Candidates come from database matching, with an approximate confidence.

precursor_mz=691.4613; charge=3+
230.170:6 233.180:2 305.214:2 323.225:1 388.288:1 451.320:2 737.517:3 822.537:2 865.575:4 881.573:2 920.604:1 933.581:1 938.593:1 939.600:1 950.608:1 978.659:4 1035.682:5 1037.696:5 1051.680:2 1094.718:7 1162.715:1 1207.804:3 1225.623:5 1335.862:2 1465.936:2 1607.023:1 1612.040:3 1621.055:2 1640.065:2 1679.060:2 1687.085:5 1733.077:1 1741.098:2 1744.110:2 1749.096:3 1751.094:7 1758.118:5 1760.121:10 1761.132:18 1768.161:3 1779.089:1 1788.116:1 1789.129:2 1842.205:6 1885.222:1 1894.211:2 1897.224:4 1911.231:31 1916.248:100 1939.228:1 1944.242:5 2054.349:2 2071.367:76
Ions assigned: {"451.320": "y1 +K[TMTpro]", "1037.696": "y4 +PGK[TMTpro]", "1094.718": "y5 +G", "1207.804": "y6 +L", "1335.862": "y7 +Q", "737.517": "b1 +[TMTpro]-K[TMTpro]", "865.575": "b2 +Q", "978.659": "b3 +L", "1035.682": "b4 +G", "305.214": "whole tag"}
Leading candidate: [TMTpro]-K[TMTpro]QLGPGK[TMTpro]K[TMTpro] [90%]
Calculated mass: 2071.3624 Da
Precursor error: -0.1 ppm
Matched intensity: 10%
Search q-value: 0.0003
Measured neutral mass: 2071.362 Da
Residues whose order the peaks leave open: P5-K7

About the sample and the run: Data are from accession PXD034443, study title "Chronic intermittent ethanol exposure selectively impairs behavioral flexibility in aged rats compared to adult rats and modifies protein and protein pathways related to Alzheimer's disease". Sampled organism(s): Rattus norvegicus. Experimental condition: material: hippocampus; time: young adult (8 weeks old at start); tmt mix: ethanol gavage and water gavage rats; fraction: 2. The enzyme used for digestion was trypsin. Tandem mass spectra were obtained on Q Exactive HF.